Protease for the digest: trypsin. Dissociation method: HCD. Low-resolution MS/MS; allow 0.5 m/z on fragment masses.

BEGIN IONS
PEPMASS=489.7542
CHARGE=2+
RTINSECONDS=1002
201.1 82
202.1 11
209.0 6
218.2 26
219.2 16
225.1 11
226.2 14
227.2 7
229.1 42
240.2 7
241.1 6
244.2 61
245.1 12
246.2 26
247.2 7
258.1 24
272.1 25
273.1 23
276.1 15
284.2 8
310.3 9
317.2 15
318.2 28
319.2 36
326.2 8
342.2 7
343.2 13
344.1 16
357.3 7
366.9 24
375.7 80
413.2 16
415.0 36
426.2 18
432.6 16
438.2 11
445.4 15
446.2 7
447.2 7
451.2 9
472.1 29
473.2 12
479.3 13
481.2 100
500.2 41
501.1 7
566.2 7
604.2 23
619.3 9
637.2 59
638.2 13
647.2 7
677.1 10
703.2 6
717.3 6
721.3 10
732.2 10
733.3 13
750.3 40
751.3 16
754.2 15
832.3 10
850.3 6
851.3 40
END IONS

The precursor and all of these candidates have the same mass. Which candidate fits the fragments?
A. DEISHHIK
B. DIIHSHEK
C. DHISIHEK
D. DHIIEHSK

(B)
Tally of matched b and y ions: 4 for A, 15 for B, 7 for C and 5 for D.

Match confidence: 0.99
Matched peaks:
ion	m/z
a2	201.1
y6^2	375.7
y5	637.2
b2	229.1
y4	500.2
y6	750.3
y5^2	319.2
y2-H2O	258.1
y3	413.2
y6 M+1	751.3
y2	276.1
y5 M+1	638.2
b4	479.3
b7	832.3
y5-H2O	619.3
b3	342.2
y4 M+1	501.1
b4^2	240.2
b5	566.2
b6	703.2